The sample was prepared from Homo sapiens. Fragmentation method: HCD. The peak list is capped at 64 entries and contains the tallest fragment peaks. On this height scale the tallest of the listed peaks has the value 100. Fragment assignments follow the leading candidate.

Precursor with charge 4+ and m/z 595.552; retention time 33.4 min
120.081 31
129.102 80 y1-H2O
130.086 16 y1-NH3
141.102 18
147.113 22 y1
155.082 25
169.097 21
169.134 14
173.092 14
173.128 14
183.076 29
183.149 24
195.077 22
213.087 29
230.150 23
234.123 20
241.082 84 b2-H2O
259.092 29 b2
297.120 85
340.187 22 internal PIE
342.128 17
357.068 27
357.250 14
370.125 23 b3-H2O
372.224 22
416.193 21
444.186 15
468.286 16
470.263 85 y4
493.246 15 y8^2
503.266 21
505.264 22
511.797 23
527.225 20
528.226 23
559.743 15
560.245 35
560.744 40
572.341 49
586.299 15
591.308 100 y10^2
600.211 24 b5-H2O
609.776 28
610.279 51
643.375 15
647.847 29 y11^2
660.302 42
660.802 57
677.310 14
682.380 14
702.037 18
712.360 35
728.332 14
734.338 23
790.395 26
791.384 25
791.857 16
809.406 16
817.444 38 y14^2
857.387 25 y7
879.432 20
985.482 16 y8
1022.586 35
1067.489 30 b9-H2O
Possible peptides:
1. EEEETKPIELPVKEEEPPEK, 99%
PTMs: none
Theoretical neutral mass: 2378.1741 Da
Protein match: SAP domain-containing ribonucleoprotein (SARNP, P82979)
Precursor neutral mass: 2378.179 Da
Residues the ladder does not order: E3-K6, P7-E9, P11-V12, P17-E19